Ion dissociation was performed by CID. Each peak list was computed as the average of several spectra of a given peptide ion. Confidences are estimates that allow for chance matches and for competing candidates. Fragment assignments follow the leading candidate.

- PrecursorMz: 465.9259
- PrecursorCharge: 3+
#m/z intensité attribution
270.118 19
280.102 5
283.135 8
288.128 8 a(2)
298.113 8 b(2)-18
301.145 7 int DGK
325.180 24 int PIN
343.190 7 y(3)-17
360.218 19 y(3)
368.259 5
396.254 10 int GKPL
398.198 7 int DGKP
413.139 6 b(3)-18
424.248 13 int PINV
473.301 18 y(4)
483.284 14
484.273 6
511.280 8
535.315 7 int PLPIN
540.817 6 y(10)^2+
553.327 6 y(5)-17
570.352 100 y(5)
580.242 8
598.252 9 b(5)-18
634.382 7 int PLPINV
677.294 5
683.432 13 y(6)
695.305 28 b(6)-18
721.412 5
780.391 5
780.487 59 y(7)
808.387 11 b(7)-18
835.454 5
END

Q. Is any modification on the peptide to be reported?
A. No modification to report.

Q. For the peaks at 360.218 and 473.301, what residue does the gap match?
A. Between the peaks lies a gap of 113.083, matching leucine or isoleucine (L/I), for which the residue mass is 113.084.

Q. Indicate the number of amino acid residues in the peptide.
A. 12 residues in total.

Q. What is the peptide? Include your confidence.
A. EWDGKPLPINVK (firm, 99%)

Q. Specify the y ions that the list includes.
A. y3, y4, y5, y6, y7 and y10.

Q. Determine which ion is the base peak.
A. Identity of m/z 570.352: y(5) - the last 5 residues (PINVK), charge 1+.